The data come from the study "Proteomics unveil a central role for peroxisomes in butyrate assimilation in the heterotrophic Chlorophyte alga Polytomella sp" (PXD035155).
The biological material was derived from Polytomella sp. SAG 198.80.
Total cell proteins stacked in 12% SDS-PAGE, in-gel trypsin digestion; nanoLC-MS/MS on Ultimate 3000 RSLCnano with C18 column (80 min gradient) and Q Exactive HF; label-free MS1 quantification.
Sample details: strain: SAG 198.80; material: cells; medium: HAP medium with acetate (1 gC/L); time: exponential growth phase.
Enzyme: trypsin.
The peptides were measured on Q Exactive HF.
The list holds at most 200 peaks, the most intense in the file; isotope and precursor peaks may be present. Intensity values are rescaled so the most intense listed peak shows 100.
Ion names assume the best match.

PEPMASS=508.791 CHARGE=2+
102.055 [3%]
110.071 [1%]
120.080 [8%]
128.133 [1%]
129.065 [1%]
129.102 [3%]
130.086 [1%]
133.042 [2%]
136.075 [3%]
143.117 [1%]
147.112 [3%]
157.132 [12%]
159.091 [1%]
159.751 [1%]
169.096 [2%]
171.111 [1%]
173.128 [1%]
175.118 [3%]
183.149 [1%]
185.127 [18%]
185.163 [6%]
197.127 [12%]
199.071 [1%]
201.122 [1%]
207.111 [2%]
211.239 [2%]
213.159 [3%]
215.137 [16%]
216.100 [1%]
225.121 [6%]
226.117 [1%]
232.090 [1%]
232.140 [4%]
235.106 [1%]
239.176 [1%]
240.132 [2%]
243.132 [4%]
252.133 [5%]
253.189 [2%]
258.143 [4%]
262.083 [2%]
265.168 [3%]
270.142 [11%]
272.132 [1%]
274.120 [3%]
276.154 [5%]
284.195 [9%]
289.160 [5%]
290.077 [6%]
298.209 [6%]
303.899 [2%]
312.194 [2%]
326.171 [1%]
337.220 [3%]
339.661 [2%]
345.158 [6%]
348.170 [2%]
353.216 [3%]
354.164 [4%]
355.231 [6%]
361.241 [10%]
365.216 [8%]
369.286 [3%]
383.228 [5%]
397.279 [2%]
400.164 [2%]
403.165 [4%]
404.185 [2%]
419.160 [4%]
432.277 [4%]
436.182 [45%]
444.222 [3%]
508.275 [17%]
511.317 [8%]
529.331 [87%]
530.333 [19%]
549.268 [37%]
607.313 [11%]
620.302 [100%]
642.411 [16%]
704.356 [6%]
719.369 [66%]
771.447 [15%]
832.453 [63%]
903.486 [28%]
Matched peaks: y5 at 620.302, y6 at 719.369, y7 at 832.453, y3 at 436.182, y4 at 549.268, y8 at 903.486, b2 at 185.127, a2 at 157.132, int ALV at 284.195, int ALVA at 355.231, b3 at 298.209, int LV-CO at 185.163, int C(+57.02)E at 290.077, int ALC(+57.02) at 345.158, y2 at 276.154, y2-H2O at 258.143, y3-NH3 at 419.160, int LC(+57.02) at 274.120, y1 at 147.112, y1-H2O at 129.102, a4 at 369.286, int VALC(+57.02) at 444.222, imm. E at 102.055, int LV at 213.159, b4 at 397.279, imm. C(cam) at 133.042, int C(+57.02)E-CO at 262.083, int VA at 171.111, int VA-CO at 143.117, y1-NH3 at 130.086
Putative peptide: LALVALC(+57.02)EK
Estimated confidence: very strong
Mods: carbamidomethylation on C7
Formula: C45H81N11O13S
Calculated monoisotopic mass: 1015.5736 Da
Intensity explained: 57%
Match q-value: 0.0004
Precursor neutral mass: 1015.567 Da
Residues the ladder does not order: none